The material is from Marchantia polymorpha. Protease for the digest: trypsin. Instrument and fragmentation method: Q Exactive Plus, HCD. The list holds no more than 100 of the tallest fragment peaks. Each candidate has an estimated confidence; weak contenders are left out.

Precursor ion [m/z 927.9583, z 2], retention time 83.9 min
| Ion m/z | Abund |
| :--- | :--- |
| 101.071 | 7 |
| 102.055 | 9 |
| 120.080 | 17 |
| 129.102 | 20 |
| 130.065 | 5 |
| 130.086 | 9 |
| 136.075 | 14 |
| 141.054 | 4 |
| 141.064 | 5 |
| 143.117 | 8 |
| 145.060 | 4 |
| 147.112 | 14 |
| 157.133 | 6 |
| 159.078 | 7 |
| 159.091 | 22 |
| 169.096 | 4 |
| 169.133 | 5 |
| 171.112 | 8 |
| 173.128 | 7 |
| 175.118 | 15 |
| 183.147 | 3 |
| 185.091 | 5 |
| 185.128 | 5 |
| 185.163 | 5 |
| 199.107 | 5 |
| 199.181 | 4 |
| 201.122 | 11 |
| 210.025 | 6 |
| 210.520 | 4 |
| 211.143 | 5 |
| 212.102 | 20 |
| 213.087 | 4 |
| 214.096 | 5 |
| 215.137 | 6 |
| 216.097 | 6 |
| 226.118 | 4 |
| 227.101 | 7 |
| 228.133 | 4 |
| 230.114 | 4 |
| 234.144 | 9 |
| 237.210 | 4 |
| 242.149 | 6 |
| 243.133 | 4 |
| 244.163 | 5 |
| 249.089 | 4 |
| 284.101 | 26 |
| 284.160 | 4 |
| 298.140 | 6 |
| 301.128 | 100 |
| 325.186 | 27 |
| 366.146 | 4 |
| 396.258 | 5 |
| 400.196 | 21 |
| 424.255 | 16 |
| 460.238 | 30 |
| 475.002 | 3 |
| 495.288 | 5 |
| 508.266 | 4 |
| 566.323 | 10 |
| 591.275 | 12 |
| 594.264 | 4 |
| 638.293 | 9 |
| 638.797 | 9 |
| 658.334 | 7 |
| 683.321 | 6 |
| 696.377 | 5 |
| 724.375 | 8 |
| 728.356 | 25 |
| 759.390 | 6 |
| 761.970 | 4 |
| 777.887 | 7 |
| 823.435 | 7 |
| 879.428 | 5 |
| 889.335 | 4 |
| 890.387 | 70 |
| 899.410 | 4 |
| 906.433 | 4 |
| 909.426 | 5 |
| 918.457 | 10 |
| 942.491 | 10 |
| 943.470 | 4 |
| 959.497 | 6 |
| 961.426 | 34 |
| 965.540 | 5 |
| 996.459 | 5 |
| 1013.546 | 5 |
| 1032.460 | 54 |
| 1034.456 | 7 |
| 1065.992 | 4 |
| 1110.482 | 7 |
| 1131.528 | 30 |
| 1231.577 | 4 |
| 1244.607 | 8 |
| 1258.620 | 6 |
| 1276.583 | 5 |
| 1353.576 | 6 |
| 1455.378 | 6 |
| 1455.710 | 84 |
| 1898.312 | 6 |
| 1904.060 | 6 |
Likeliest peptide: WNVPNLVAAPSDMPESK (confidence 99%)
Elemental formula: C82H127N21O26S; Calculated monoisotopic mass: 1853.8982 Da; Precursor mass error: +2.1 ppm; Bonds covered: 11 of 16; Order not fixed by the main ion series: W1-N2, P4-N5, P10-D12, P14-E15
Labelled peaks: 301.128 b2, 1455.710 y14, 890.387 y8, 1032.460 y10, 961.426 y9, 460.238 y4, 1131.528 y11, 325.186 int PNL, 284.101 b2-17, 728.356 y14^2, 159.091 imm(W), 400.196 b3, 129.102 y1-18, 212.102 int PN, 424.255 int VPNL, 147.112 y1, 591.275 y5, 566.323 int PNLVAA, 130.086 y1-17, 234.144 y2, 102.055 imm(E), 171.112 int VA, 1244.607 y12, 143.117 int VA-28, 724.375 b6, 227.101 int PE, 777.887 y15^2, 823.435 b7, 242.149 int VAA, 199.107 int PE-28, 185.091 int PS, 696.377 a6, 495.288 int PNLVA, 169.096 int AP, 594.264 b5-17, 228.133 int NL